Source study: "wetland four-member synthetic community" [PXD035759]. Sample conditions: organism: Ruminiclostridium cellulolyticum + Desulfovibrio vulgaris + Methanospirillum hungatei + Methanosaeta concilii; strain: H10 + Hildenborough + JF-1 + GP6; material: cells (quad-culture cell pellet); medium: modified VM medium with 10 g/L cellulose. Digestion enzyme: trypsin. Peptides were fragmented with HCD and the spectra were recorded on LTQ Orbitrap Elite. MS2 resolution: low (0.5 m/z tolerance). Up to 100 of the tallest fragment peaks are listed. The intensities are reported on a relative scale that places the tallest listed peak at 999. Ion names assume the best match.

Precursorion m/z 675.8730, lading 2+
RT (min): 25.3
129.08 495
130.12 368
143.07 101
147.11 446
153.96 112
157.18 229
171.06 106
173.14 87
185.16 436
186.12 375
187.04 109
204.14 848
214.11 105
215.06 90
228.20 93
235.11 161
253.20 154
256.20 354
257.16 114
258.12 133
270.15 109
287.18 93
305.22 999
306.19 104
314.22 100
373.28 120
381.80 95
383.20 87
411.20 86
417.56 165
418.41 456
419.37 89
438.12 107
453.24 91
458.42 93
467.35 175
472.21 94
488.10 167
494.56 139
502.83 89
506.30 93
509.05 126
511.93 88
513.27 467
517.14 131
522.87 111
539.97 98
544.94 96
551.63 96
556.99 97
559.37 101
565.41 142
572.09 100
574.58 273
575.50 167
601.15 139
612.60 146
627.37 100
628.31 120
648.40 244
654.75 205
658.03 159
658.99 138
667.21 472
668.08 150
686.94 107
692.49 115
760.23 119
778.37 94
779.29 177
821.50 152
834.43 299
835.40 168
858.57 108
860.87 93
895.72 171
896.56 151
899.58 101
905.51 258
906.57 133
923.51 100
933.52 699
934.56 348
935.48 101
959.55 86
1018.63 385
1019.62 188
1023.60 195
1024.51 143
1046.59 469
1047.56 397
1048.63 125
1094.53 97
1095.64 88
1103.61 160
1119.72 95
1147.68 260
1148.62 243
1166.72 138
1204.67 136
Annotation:
129.08  y1-H2O
147.11  y1
204.14  y2
253.20  b2-NH3
270.15  b2
287.18  y3-H2O
305.22  y3
418.41  y4
419.37  y4 iso1
513.27  b4
648.40  a5
667.21  precursor-H2O++
821.50  y8-NH3
834.43  b7
835.40  b7 iso1
933.52  b8
934.56  b8 iso1
1046.59  b9
1047.56  b9 iso1
1147.68  b10
1204.67  b11
Peptide: LRNEYTGVLTGK
Chance of being right: 0.99
Molecular formula: C59H99N17O19
Calculated mass: 1349.7303 Da
Protein: Glutamate dehydrogenase (Ccel_2430, B8I5M4)
Organism: Ruminiclostridium cellulolyticum
Precursor neutral mass: 1349.731 Da
Residues the ladder does not order: L1-R2, N3-E4, Y5-G7